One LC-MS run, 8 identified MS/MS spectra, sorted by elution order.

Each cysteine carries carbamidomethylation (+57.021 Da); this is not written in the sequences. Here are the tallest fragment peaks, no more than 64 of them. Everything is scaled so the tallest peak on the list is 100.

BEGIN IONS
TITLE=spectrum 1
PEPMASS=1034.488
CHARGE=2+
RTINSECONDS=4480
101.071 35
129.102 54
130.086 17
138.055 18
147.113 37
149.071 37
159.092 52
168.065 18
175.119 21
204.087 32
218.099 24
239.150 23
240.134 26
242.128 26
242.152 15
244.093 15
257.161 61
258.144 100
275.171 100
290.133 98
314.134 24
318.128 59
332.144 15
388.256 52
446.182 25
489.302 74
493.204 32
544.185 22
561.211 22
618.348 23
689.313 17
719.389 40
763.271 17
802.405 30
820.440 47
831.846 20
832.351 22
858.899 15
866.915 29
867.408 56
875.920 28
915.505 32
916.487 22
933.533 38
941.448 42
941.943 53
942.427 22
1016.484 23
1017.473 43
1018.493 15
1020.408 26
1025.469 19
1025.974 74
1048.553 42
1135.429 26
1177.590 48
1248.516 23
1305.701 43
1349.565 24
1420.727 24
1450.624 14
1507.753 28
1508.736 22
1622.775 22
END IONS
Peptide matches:
1. WMQDSDKEDLTTETLQK, 90%
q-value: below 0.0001
Peak identities: 101.071 (imm. Q) | 129.102 (y1-H2O) | 130.086 (y1-NH3) | 147.113 (y1) | 159.092 (imm. W) | 242.152 (int(LQ)) | 244.093 (int(QD)) | 257.161 (y2-H2O) | 258.144 (y2-NH3) | 275.171 (y2) | 290.133 (a2) | 314.134 (int(TTE-H2O)) | 318.128 (b2) | 332.144 (int(TTE)) | 388.256 (y3) | 446.182 (b3) | 489.302 (y4) | 544.185 (b4-NH3) | 561.211 (b4) | 618.348 (y5) | 719.389 (y6) | 763.271 (b6) | 820.440 (y7) | 831.846 (b14-H2O 2+) | 832.351 (b14-NH3 2+) | 866.915 (y15-H2O 2+) | 867.408 (y15-NH3 2+) | 875.920 (y15 2+) | 915.505 (y8-H2O) | 916.487 (y8-NH3) | 933.533 (y8) | 941.448 (y16 2+) | 941.943 (y16 2+ 13C) | 1020.408 (b8) | 1025.469 (prec-H2O 2+) | 1025.974 (prec-NH3 2+) | 1048.553 (y9) | 1135.429 (b9) | 1177.590 (y10) | 1248.516 (b10) | 1305.701 (y11) | 1349.565 (b11) | 1420.727 (y12) | 1450.624 (b12) | 1507.753 (y13) | 1622.775 (y14)

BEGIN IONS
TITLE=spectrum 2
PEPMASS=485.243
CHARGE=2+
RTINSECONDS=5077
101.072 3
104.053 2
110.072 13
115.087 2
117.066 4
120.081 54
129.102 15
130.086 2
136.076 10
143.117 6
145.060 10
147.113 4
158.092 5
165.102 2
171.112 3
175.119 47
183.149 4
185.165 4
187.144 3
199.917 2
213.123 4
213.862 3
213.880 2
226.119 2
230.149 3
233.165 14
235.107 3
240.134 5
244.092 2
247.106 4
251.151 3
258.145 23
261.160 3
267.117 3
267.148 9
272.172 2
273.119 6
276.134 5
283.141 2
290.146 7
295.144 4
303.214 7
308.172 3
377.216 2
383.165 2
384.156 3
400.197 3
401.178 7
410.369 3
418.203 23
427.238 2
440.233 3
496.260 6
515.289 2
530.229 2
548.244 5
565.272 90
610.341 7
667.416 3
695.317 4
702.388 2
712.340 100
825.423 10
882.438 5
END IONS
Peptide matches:
1. SGLFFQDR, 99%
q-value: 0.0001
Peak identities: 101.072 (imm. Q) | 117.066 (a2) | 120.081 (imm. F) | 143.117 (int(GL-CO)) | 145.060 (b2) | 158.092 (y1-NH3) | 171.112 (int(GL)) | 175.119 (y1) | 230.149 (a3) | 233.165 (int(LF-CO)) | 240.134 (b3-H2O) | 244.092 (int(QD)) | 258.145 (b3) | 261.160 (int(LF)) | 267.148 (int(FF-CO)) | 273.119 (y2-NH3) | 276.134 (int(FQ)) | 283.141 (y4 2+) | 290.146 (y2) | 295.144 (int(FF)) | 400.197 (y3-H2O) | 401.178 (y3-NH3) | 418.203 (y3) | 548.244 (y4-NH3) | 565.272 (y4) | 695.317 (y5-NH3) | 712.340 (y5) | 825.423 (y6) | 882.438 (y7)

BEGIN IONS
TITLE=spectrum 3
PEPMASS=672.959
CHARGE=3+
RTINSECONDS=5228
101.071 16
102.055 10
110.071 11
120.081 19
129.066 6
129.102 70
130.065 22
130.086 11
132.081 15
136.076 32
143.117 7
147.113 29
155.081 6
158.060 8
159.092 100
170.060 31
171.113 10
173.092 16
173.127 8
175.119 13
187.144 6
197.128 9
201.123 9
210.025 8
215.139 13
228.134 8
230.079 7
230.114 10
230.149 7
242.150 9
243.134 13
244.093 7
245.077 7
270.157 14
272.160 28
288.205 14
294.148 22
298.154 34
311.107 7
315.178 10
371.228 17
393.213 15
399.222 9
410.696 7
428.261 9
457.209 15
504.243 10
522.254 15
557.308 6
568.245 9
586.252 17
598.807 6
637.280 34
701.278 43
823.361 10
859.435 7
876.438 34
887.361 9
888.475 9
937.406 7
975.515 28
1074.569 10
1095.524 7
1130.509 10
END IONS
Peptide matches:
1. WKLETQDDNWDEYM[Oxidation]K, 99%
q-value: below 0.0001
Peak identities: 101.071 (imm. Q) | 102.055 (imm. E) | 129.102 (y1-H2O) | 130.086 (y1-NH3) | 136.076 (imm. Y) | 147.113 (y1) | 159.092 (imm. W) | 230.149 (y2-CH4SO) | 294.148 (y2) | 298.154 (b2-NH3) | 315.178 (b2) | 371.228 (int(KLE)) | 393.213 (y3-CH4SO) | 428.261 (b3) | 457.209 (y3) | 522.254 (y4-CH4SO) | 557.308 (b4) | 568.245 (y4-H2O) | 586.252 (y4) | 637.280 (y5-CH4SO) | 701.278 (y5) | 823.361 (y6-CH4SO) | 887.361 (y6) | 937.406 (y7-CH4SO) | 1130.509 (b9)

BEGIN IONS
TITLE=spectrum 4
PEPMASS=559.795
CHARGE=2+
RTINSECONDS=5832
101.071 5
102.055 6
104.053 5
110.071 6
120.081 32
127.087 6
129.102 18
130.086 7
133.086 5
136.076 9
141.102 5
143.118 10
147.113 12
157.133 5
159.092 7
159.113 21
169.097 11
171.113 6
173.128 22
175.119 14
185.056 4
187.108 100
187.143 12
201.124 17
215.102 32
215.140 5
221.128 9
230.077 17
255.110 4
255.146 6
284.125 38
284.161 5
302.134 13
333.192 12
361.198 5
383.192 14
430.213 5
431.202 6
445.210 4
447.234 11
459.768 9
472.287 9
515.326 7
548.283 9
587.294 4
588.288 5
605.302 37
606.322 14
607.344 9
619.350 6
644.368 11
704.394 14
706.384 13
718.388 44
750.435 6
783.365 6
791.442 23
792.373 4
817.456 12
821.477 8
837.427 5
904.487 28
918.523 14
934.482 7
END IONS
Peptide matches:
1. DVSVLGTNWK, 99%
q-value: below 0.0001
Peak identities: 129.102 (y1-H2O) | 130.086 (y1-NH3) | 143.118 (int(LG-CO)) | 147.113 (y1) | 159.092 (imm. W) | 171.113 (int(LG)) | 187.108 (a2) | 215.102 (b2) | 284.125 (b3-H2O) | 302.134 (b3) | 333.192 (y2) | 383.192 (b4-H2O) | 430.213 (y3-NH3) | 447.234 (y3) | 548.283 (y4) | 587.294 (y5-H2O) | 605.302 (y5) | 718.388 (y6) | 817.456 (y7) | 904.487 (y8)

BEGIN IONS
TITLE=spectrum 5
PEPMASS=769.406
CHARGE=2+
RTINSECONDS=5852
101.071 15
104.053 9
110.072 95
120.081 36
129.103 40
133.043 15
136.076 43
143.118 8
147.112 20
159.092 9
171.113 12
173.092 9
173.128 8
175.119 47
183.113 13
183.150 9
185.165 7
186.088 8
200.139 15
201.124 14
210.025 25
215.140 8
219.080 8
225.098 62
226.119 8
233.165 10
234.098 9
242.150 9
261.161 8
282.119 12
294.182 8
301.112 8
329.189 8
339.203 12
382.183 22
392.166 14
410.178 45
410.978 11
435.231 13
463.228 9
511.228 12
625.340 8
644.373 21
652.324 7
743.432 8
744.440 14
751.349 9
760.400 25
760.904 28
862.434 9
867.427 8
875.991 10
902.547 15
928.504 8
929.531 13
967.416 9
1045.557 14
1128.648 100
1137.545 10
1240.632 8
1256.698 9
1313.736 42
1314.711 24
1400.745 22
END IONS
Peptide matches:
1. HSGQPELMSVILAR, 90%
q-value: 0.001
Peak identities: 101.071 (imm. Q) | 104.053 (imm. M) | 110.072 (imm. H) | 175.119 (y1) | 186.088 (int(GQ)) | 219.080 (int(MS)) | 225.098 (b2) | 226.119 (int(QP)) | 282.119 (b3) | 382.183 (a4) | 392.166 (b4-H2O) | 410.178 (b4) | 760.400 (prec-H2O 2+) | 760.904 (prec-NH3 2+) | 902.547 (y8) | 967.416 (b9) | 1128.648 (y10) | 1256.698 (y11) | 1313.736 (y12) | 1400.745 (y13)

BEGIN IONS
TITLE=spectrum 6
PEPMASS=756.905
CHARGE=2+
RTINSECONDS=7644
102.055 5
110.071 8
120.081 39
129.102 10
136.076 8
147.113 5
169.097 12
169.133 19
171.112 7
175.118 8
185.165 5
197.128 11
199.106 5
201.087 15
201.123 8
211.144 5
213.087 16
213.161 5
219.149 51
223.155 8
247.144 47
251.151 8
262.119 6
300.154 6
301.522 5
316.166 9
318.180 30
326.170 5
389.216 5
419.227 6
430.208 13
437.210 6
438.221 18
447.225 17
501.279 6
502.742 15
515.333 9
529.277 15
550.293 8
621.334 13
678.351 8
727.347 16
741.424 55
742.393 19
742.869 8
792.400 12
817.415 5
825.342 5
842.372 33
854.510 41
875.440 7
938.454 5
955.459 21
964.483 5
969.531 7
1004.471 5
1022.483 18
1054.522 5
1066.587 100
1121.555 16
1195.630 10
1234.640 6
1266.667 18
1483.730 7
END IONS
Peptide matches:
1. FVAEPDIPELVQR, 99%
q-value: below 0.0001
Peak identities: 102.055 (imm. E) | 120.081 (imm. F) | 171.112 (int(VA)) | 175.118 (y1) | 185.165 (int(LV-CO)) | 201.087 (int(AE)) | 211.144 (int(IP)) | 213.087 (int(PD)) | 213.161 (int(LV)) | 219.149 (a2) | 247.144 (b2) | 300.154 (int(VAE)) | 318.180 (b3) | 326.170 (int(PDI)) | 419.227 (a4) | 447.225 (b4) | 515.333 (y4) | 741.424 (y6) | 854.510 (y7) | 969.531 (y8) | 1066.587 (y9) | 1195.630 (y10) | 1266.667 (y11)

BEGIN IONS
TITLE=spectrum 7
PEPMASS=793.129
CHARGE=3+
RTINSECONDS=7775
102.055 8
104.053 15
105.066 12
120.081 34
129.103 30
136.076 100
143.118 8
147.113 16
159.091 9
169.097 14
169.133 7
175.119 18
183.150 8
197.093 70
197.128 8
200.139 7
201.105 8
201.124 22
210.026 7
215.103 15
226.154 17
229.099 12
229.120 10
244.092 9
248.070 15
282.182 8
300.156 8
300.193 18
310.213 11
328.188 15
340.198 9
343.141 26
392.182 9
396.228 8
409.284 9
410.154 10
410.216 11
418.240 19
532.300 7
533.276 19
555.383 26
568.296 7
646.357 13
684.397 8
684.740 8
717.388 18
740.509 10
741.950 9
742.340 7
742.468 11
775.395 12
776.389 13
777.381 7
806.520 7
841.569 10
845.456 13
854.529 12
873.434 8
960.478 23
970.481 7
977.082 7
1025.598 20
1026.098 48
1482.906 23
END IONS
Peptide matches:
1. [Acetyl]-TALPMNPKPFLNGLTGKPVLVK, 90%
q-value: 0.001
Peak identities: 104.053 (imm. M) | 120.081 (imm. F) | 129.103 (y1-H2O) | 147.113 (y1) | 197.093 (b2-H2O) | 215.103 (b2) | 282.182 (int(ALP)) | 300.193 (a3) | 310.213 (int(PVL)) | 328.188 (b3) | 340.198 (int(NPK)) | 343.141 (int(PMN)) | 555.383 (y5) | 740.509 (y7) | 741.950 (y14 2+) | 854.529 (y16 2+) | 977.082 (y18 2+) | 1025.598 (y19 2+) | 1026.098 (y19 2+ 13C) | 1482.906 (y14)

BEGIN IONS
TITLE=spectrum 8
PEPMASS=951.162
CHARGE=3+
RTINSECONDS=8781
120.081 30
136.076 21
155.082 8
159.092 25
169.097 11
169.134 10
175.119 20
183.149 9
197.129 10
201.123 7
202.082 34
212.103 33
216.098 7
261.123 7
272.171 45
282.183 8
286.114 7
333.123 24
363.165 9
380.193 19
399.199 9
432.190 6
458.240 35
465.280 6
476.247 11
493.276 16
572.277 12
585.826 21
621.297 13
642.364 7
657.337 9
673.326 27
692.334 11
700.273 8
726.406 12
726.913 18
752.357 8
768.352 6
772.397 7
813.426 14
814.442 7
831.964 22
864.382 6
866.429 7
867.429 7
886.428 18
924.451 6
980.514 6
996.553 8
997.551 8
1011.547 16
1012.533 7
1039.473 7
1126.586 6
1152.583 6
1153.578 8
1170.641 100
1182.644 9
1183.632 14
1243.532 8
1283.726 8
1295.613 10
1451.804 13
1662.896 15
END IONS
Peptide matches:
1. SNMVNGNIYPVPNPALPFLGVHFTPR, 90%
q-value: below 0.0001
Peak identities: 120.081 (imm. F) | 136.076 (imm. Y) | 169.097 (int(PA)) | 169.134 (int(PV-CO)) | 175.119 (y1) | 197.129 (int(PV)) | 202.082 (b2) | 212.103 (int(PN)) | 261.123 (int(YP)) | 272.171 (y2) | 282.183 (int(PAL)) | 286.114 (int(NGN)) | 333.123 (b3) | 380.193 (int(PNPA)) | 399.199 (int(NGNI)) | 432.190 (b4) | 493.276 (int(PNPAL)) | 585.826 (y10 2+) | 642.364 (y11 2+) | 657.337 (y5) | 700.273 (b7-NH3) | 726.406 (y13 2+) | 726.913 (y13 2+ 13C) | 813.426 (y7) | 831.964 (y15 2+) | 1011.547 (y18 2+) | 1170.641 (y10) | 1283.726 (y11) | 1451.804 (y13) | 1662.896 (y15)

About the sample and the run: The biological source of the sample is Dreissena rostriformis bugensis. The sample: material: digestive gland. Proteolysis: trypsin. Tandem mass spectra were obtained on Q Exactive HF-X.